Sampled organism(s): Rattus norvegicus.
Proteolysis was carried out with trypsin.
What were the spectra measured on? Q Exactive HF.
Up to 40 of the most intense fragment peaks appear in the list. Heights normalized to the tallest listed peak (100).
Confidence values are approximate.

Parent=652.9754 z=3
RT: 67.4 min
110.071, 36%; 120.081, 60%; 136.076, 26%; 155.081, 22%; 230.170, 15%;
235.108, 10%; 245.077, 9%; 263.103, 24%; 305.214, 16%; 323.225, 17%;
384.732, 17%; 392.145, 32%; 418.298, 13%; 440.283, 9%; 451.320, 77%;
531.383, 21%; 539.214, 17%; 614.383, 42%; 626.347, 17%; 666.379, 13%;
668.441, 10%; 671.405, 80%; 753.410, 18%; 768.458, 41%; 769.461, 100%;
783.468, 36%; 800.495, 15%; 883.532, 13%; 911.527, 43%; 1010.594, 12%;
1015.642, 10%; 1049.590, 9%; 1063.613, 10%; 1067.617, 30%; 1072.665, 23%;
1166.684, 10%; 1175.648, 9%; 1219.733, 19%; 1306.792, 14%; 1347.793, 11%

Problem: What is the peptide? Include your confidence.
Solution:
1. FDEFFSQGC[Carbamidomethyl]APGYK[TMTpro]	secure

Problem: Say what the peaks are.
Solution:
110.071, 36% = ?; 120.081, 60% = immonium F; 136.076, 26% = immonium Y; 155.081, 22% = PG internal; 230.170, 15% = ?;
235.108, 10% = a2; 245.077, 9% = DE internal; 263.103, 24% = b2; 305.214, 16% = intact tag; 323.225, 17% = ?;
384.732, 17% = y4(2+); 392.145, 32% = b3; 418.298, 13% = ?; 440.283, 9% = ?; 451.320, 77% = y1;
531.383, 21% = ?; 539.214, 17% = b4; 614.383, 42% = y2; 626.347, 17% = ?; 666.379, 13% = ?;
668.441, 10% = ?; 671.405, 80% = y3; 753.410, 18% = ?; 768.458, 41% = y4; 769.461, 100% = ?;
783.468, 36% = ?; 800.495, 15% = ?; 883.532, 13% = ?; 911.527, 43% = ?; 1010.594, 12% = ?;
1015.642, 10% = ?; 1049.590, 9% = ?; 1063.613, 10% = ?; 1067.617, 30% = ?; 1072.665, 23% = ?;
1166.684, 10% = ?; 1175.648, 9% = ?; 1219.733, 19% = ?; 1306.792, 14% = ?; 1347.793, 11% = ?

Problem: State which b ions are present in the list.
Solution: b2, b3 and b4.

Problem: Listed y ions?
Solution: y1, y2, y3 and y4.